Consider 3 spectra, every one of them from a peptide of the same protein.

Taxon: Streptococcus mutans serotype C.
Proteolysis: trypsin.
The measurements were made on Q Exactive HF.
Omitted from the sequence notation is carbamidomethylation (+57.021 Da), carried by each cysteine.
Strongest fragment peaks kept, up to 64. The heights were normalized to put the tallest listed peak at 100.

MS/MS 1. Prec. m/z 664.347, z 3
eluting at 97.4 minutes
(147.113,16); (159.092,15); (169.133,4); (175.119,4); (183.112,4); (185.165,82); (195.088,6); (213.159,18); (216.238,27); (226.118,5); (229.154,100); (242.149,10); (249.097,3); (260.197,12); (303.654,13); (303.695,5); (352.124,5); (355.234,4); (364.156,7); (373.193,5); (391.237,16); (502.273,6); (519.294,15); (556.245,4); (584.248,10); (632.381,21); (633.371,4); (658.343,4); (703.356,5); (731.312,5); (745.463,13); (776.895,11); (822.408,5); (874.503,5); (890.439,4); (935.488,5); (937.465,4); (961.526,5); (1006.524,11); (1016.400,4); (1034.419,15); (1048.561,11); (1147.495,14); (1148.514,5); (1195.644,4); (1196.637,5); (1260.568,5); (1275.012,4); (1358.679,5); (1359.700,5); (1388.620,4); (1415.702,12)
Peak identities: y1 147.113 | y2 260.197 | y3 391.237 | y4 519.294 | y5 632.381 | y6 745.463 | y7 874.503 | y8 961.526 | y9 1048.561 | y10 1195.644 | y12 1415.702 | y13^2 776.895 | b2 213.159 | y4-NH3 502.273 | y16-H2O^2 937.465 | a2 185.165 | prec-H2O^3 658.343 | HG internal 195.088 | IQ internal 242.149 | IIQ internal 355.234 | PEHGY internal 584.248 | PEHGYF internal 731.312 | y10 iso1 1196.637
Best match: VIPEHGYFSSEIIQMLK
Confidence in the match: firm

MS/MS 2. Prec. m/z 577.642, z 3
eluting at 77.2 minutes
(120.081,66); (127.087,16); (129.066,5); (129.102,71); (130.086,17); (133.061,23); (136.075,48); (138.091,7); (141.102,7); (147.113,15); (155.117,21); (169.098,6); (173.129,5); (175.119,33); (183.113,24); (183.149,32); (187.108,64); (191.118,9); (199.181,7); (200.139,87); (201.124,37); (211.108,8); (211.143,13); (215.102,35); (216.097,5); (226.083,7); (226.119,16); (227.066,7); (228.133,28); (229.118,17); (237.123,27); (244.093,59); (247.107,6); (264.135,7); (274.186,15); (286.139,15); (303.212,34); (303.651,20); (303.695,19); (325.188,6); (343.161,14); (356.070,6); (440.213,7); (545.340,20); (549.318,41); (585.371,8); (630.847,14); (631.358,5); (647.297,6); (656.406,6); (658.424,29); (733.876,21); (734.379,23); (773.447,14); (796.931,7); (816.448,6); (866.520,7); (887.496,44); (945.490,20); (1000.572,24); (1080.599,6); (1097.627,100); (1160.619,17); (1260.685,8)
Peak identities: y1 175.119 | y2 303.212 | y4 545.340 | y5 658.424 | y6 773.447 | y7 887.496 | y8 1000.572 | y9 1097.627 | y9^2 549.318 | y10 1260.685 | y10^2 630.847 | b2 228.133 | b3 343.161 | y9-NH3 1080.599 | b2-NH3 211.108 | a2 200.139 | PLN internal 325.188 | PLND internal 440.213 | Imm-Y 136.075
Best match: NLDQYPLNDLLEKR
Confidence in the match: firm

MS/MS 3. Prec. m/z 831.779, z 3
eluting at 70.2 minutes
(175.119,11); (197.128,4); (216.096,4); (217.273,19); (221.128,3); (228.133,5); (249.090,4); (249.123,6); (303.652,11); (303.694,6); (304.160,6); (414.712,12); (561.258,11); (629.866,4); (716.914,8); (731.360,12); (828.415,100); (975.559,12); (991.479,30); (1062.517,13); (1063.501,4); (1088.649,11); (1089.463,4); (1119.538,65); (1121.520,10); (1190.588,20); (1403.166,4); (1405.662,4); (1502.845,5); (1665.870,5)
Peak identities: y1 175.119 | y2 304.160 | y5 561.258 | y7 731.360 | y8 828.415 | y8^2 414.712 | y9 991.479 | y10 1062.517 | y11 1119.538 | y12 1190.588 | y14 1405.662 | b8 975.559 | b9 1088.649 | b14 1502.845 | PV internal 197.128 | NT internal 216.096 | TF-CO internal 221.128 | IN internal 228.133 | TF internal 249.123
Best match: FKRPVVTFINTAGAYPGIGAEER
Confidence in the match: firm

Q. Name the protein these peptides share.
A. Acetyl-coenzyme A carboxylase carboxyl transferase subunit alpha (accA, A0AAX1K2C5).

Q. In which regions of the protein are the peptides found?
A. FKRPVVTFINTAGAYPGIGAEER (97-119), VIPEHGYFSSEIIQMLK (211-227), NLDQYPLNDLLEKR (236-249).

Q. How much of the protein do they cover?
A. The sequence coverage is 54 of 256 residues, equal to 21%.